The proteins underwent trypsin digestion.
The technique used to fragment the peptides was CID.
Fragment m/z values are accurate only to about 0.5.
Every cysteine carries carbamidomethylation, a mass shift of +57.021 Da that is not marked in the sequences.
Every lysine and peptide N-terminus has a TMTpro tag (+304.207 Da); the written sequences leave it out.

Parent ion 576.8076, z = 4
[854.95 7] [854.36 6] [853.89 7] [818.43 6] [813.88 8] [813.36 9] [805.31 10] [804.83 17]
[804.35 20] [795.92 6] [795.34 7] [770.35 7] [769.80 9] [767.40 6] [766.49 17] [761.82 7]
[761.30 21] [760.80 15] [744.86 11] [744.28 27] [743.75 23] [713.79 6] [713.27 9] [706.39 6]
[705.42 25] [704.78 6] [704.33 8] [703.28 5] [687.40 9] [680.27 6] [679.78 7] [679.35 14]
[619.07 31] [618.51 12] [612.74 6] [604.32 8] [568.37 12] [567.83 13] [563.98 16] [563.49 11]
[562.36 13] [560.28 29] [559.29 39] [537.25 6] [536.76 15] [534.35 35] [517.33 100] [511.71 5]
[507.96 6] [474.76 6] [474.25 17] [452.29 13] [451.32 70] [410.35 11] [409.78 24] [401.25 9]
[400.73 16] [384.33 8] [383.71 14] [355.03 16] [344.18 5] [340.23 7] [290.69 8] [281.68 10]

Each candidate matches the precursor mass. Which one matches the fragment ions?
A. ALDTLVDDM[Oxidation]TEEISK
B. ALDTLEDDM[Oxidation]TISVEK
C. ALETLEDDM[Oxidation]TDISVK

B, that is, ALDTLEDDM[Oxidation]TISVEK. In terms of matched b and y ions, the counts are 5 for A, 11 for B and 2 for C.

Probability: 99%
Peak annotations:
451.32,y1
766.49,y4
744.28,y10++
604.32,b3
705.42,b4
818.43,b5
713.27,b10++
769.80,b11++
813.36,b12++
562.36,y2-H2O
687.40,b4-H2O
679.35,y3 or y9++
452.29,y1 isotope
706.39,b4 isotope
767.40,y4 isotope